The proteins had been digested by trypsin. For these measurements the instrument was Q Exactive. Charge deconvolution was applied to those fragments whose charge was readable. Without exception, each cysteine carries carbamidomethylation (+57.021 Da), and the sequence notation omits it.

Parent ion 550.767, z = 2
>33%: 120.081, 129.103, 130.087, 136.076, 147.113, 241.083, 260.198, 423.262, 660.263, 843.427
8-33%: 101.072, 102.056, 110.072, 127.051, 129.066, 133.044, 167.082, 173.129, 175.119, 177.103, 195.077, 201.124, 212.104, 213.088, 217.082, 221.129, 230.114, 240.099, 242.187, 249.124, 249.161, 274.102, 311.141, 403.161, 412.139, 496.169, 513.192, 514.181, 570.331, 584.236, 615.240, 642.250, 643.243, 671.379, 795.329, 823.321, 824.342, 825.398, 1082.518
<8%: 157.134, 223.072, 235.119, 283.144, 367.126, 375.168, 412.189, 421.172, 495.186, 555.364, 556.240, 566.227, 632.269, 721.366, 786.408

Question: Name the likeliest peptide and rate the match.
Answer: QEGDTFYIK (99%)

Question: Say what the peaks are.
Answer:
101.07 a(1)
102.06 imm E
120.08 imm F
129.10 y(1)-H2O
130.09 y(1)-NH3
136.08 imm Y
147.11 y(1)
217.08 internal-DT
221.13 internal-TF-CO
230.11 a(2)
240.10 b(2)-H2O
241.08 b(2)-NH3
242.19 y(2)-H2O
249.12 internal-TF
260.20 y(2)
283.14 internal-FY-CO
311.14 internal-FY
412.19 internal-TFY
421.17 internal-GDTF
423.26 y(3)
513.19 b(5)-H2O
514.18 b(5)-NH3
570.33 y(4)
660.26 b(6)-H2O
671.38 y(5)
786.41 y(6)
843.43 y(7)

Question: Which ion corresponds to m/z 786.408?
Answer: That peak, m/z 786.408, is y(6): the last 6 residues (DTFYIK), charge 1+.

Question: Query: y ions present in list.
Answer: y1, y2, y3, y4, y5, y6 and y7.

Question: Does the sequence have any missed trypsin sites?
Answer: No missed sites.

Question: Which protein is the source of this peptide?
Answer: Cellular retinoic acid-binding protein 2 (CRABP2, P29373), residues 46 to 54.